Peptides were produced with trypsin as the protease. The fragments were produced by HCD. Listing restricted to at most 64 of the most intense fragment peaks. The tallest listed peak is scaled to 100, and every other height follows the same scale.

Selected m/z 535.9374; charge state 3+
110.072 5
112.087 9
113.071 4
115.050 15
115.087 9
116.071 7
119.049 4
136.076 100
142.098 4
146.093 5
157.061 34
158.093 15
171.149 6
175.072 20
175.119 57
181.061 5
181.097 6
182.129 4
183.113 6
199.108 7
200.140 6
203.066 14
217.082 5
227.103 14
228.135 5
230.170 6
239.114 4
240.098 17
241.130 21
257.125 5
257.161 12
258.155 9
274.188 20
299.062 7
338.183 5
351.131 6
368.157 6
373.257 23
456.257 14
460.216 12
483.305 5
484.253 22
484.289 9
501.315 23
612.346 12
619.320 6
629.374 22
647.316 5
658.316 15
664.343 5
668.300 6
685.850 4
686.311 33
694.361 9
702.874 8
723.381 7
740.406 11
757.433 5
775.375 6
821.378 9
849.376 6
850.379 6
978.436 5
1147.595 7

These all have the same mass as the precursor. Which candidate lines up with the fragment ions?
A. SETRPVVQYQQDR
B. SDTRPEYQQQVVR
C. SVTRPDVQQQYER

Candidate B. A count of matched b and y ions gives 2 for A, 10 for B and 1 for C.

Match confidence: 99%
Explained peaks:
* 175.119 = y1 +R
* 274.188 = y2 +V
* 373.257 = y3 +V
* 501.315 = y4 +Q
* 629.374 = y5 +Q
* 757.433 = y6 +Q
* 203.066 = b2 +SD
* 460.216 = b4 +TR
* 686.311 = b6 +PE
* 849.376 = b7 +Y
* 158.093 = y1-NH3
* 257.161 = y2-NH3
* 483.305 = y4-H2O
* 484.289 = y4-NH3
* 612.346 = y5-NH3
* 740.406 = y6-NH3
* 668.300 = b6-H2O
* 175.072 = a2
* 658.316 = a6
* 821.378 = a7
* 199.108 = PE-CO internal
* 200.140 = QV-CO internal
* 217.082 = DT internal
* 227.103 = PE internal
* 228.135 = QV internal
* 257.125 = QQ internal
* 258.155 = TR internal
* 484.253 = TRPE internal
* 112.087 = imm(R-NH3)
* 136.076 = imm(Y)
* 850.379 = b7 iso1